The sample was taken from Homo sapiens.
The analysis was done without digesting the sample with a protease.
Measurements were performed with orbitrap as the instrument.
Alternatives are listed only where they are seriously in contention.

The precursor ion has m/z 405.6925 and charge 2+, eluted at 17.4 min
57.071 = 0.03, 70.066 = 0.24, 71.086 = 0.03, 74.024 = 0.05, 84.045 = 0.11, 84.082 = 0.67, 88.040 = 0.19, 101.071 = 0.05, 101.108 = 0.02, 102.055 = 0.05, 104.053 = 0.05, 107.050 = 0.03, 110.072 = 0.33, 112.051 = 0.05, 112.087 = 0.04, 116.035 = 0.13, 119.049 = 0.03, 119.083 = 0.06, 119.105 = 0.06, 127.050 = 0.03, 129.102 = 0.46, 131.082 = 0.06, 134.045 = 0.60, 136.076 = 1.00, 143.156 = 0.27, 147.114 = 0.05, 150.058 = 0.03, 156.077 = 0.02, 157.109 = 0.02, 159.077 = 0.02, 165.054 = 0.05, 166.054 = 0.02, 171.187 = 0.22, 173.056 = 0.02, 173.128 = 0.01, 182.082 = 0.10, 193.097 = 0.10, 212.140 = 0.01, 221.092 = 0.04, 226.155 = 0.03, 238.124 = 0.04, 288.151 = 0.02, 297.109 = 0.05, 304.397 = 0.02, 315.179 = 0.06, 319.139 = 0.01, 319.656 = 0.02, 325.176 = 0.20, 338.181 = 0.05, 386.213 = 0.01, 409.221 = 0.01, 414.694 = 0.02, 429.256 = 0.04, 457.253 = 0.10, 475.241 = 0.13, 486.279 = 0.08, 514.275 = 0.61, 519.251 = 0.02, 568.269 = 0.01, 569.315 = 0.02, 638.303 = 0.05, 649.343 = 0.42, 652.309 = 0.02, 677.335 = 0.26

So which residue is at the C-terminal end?
That is aspartate (D).

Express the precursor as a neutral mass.
Taking the proton mass 1.00728 off the m/z and then multiplying by 2 gives 809.370 Da.

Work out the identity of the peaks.
mz,ion
134.045,y1+ +D
297.109,y2+ +Y
652.309,y6+
159.077,b2+ +SA
315.179,b3+ +R
386.213,b4+ +A
457.253,b5+ +A
514.275,b6+ +G
677.335,b7+ +Y
116.035,y1-H2O+
131.082,a2+
429.256,a5+
486.279,a6+
649.343,a7+
88.040,immonium D
112.087,immonium R-NH3
136.076,immonium Y

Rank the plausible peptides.
SARAAGYD [0.99]

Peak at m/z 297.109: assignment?
m/z 297.109 is y2+: the last 2 residues (YD), charge 1+.